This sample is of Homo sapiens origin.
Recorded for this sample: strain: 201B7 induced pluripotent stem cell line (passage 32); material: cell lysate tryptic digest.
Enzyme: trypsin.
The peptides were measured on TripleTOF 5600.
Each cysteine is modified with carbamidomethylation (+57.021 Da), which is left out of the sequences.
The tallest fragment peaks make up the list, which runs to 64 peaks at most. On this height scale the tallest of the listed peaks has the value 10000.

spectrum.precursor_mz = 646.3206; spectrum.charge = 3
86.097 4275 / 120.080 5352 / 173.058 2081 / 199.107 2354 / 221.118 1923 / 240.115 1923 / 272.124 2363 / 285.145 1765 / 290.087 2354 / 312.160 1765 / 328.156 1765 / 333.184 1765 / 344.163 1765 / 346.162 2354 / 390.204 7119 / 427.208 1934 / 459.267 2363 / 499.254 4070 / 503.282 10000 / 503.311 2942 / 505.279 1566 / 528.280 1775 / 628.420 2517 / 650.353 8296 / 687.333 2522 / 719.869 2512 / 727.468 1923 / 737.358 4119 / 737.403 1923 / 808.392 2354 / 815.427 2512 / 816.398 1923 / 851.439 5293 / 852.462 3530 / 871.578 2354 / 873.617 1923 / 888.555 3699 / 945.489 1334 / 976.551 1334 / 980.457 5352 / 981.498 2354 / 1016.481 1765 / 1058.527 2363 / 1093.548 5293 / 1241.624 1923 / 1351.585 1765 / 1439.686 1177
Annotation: 86.097 imm(L/I) | 120.080 imm(F) | 173.058 b2 | 272.124 b3 | 333.184 y3 | 390.204 y4 | 499.254 b6 | 650.353 y6 | 719.869 y13^2+ | 737.403 y7 | 851.439 y8 | 1093.548 y10
Proposed peptide: DGVGGLPTFLENSFIGSAR
Conf.: 99%
Modifications: none; Molecular formula: C86H133N23O28; Theoretical neutral mass: 1935.9690 Da; Share of listed intensity explained: 37%; Bonds covered: 9 of 18; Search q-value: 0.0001; Protein: U8 snoRNA-decapping enzyme (NUDT16, Q96DE0); Neutral mass: 1935.940 Da